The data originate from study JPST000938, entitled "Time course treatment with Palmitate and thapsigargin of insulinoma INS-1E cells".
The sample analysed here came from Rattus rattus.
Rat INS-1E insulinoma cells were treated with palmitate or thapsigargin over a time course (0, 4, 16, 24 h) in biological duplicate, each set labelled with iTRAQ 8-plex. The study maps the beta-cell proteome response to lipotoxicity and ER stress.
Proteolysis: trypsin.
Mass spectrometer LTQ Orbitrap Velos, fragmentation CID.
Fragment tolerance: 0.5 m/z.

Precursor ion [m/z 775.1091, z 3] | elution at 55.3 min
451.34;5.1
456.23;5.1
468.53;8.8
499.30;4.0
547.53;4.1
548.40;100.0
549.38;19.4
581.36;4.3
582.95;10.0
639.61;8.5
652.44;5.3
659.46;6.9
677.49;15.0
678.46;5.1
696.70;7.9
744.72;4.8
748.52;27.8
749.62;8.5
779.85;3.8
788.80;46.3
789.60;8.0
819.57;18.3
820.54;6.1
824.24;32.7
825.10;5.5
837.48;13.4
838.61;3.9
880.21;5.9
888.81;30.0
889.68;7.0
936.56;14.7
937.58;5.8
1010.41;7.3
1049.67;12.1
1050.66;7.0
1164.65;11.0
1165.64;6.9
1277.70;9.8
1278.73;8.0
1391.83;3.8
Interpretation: (+304.21)-M(+31.99)IAGQVLDINLAAEPK(+304.21) [moderate, 75%]; other [very weak, 25%]
Annotation: 451.34 = y1 | 548.40 = y2 | 549.38 = y2 13C | 581.36 = b2 | 582.95 = b8++ | 639.61 = b9++ | 652.44 = b3 | 659.46 = y3-H2O | 677.49 = y3 | 678.46 = y3 13C | 696.70 = b10++ | 748.52 = y4 | 749.62 = y4 13C | 788.80 = b12++ | 819.57 = y5 | 824.24 = b13++ | 837.48 = b5 | 838.61 = b5 13C | 888.81 = b14++ | 936.56 = b6 | 937.58 = b6 13C | 1049.67 = b7 | 1050.66 = b7 13C | 1164.65 = b8 | 1165.64 = b8 13C | 1277.70 = b9 | 1278.73 = b9 13C | 1391.83 = b10